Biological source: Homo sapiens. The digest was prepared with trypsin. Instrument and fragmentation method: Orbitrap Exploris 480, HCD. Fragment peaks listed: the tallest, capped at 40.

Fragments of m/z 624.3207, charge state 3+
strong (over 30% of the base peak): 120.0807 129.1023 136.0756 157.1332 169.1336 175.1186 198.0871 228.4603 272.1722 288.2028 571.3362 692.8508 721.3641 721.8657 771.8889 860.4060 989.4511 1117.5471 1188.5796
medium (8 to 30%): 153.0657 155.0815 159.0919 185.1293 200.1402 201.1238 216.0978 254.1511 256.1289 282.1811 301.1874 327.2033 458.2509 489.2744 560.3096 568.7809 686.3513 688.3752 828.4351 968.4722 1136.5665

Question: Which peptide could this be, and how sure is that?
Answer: GSAITGPVAKECADLWPR, probability 0.99

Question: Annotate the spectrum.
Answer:
155.0815 int GP
157.1332 int AI-CO
159.0919 immonium W
175.1186 y1
185.1293 int AI
198.0871 b3-H2O
200.1402 int AK
216.0978 b3
254.1511 int GPV
256.1289 int TGP
272.1722 y2
458.2509 y3
571.3362 y4
692.8508 y12(2+)
721.3641 y13(2+)
721.8657 y13(2+) isotope
771.8889 y14(2+)
828.4351 y15(2+)
860.4060 y7
989.4511 y8
1117.5471 y9
1188.5796 y10

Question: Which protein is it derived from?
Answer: Large ribosomal subunit protein uL14 (RPL23, P62829), residues 114 to 131.

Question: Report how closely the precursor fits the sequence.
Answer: Error in ppm: -0.2 (calculated m/z 624.3208).

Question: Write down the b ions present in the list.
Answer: b3.

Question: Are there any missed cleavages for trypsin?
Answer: After K10; 1 in total.